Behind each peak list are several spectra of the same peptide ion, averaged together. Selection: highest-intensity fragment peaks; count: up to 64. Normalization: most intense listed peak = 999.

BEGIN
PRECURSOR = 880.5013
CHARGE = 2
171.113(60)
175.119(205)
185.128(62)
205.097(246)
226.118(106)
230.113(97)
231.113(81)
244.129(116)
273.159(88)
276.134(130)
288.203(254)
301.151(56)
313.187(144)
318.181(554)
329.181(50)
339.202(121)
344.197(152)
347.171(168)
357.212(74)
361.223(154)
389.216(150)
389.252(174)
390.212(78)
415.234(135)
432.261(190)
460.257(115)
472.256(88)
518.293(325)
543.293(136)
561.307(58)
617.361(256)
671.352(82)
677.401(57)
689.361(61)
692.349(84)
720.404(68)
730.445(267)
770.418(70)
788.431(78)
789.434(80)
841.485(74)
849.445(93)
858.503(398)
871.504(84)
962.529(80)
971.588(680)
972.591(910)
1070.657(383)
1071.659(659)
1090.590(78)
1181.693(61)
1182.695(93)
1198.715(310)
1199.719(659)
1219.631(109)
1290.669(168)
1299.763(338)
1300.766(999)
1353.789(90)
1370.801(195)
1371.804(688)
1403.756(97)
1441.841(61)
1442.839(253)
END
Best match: FGLAATQVLQ(+0.98)LVETLR
Match confidence: more likely than not, 70%
Runners-up: FGLAATQ(+0.98)VLQLVETLR (less likely, 25%)
Protein match: Biosynthetic arginine decarboxylase (speA, P21170) | Residues: 243-258
Ions assigned, taking the likeliest candidate:
175.119	y1
288.203	y2
389.252	y3
518.293	y4
617.361	y5
730.445	y6
1442.839	y13
205.097	b2
318.181	b3
389.216	b4
460.257	b5
561.307	b6
689.361	b7
788.431	b8
841.485	y7-H2O
1181.693	y10-H2O
543.293	b6-H2O
671.352	b7-H2O
770.418	b8-H2O
361.223	a4
432.261	a5
871.504	parent-H2O++
171.113	int. GL
185.128	int. LA
226.118	int. AAT-H2O
230.113	int. TQ
244.129	int. AAT
301.151	int. ATQ
313.187	int. GLAA
329.181	int. TQV
357.212	int. LAAT

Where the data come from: The sample originates from Escherichia coli. Peptide fragmentation: HCD.